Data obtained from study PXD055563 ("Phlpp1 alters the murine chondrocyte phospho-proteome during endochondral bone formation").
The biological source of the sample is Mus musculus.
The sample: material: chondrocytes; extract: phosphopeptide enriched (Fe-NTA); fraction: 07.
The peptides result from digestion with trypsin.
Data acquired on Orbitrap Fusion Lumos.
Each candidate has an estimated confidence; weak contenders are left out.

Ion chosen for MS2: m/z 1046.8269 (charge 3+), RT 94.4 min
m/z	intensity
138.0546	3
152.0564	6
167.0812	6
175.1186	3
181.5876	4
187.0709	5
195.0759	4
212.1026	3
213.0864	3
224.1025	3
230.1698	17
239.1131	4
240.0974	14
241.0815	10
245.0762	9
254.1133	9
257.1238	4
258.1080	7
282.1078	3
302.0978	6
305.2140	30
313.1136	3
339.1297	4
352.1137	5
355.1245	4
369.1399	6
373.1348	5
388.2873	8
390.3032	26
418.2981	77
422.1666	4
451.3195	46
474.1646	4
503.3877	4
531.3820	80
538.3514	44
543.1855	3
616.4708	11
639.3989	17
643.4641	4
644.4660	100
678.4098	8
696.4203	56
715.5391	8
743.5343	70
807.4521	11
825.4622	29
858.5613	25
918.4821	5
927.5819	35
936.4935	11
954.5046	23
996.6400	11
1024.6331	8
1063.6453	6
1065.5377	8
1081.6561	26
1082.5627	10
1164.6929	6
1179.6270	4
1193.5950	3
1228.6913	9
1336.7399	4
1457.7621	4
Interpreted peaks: 451.3195 is y1 | 538.3514 is y2 | 639.3989 is y3 | 696.4203 is y4 | 825.4622 is y5 | 954.5046 is y6 | 1082.5627 is y7 | 418.2981 is b1 | 531.3820 is b2 | 644.4660 is b3 | 743.5343 is b4 | 858.5613 is b5 | 1179.6270 is b8 | 678.4098 is y4-H2O | 807.4521 is y5-H2O | 936.4935 is y6-H2O | 1065.5377 is y7-NH3 | 1193.5950 is y8-NH3 | 927.5819 is b6-H3PO4 | 1024.6331 is b7-H3PO4 | 1081.6561 is b8-H3PO4 | 1228.6913 is b9-H3PO4 | 1457.7621 is b12-H3PO4 | 390.3032 is a1 | 503.3877 is a2 | 616.4708 is a3 | 715.5391 is a4 | 187.0709 is int(GE) | 240.0974 is int(EQ-H2O) | 245.0762 is int(ED) | 257.1238 is int(QQ) | 258.1080 is int(EQ) | 302.0978 is int(DGE) | 355.1245 is int(DEQ-H2O) | 373.1348 is int(DEQ) | 474.1646 is int(PGM[Oxidation]GD) | 305.2140 is whole tag
Proposed peptide: [TMTpro]-ILLVDS[Phospho]PGM[Oxidation]GDGEDEQQEEGTSK[TMTpro]
Probability: 0.99
Lower-ranked matches: none close
Theoretical neutral mass: 3137.4609 Da | Matched intensity: 85% | Cleavages seen: 13 of 22 | Protein: General transcription factor 3C polypeptide 4 (Gtf3c4, Q8BMQ2) | Location: 602-624 | Organism: Mus musculus | Measured neutral mass: 3137.459 Da | Residues whose order the peaks leave open: S6-G8, M9-Q16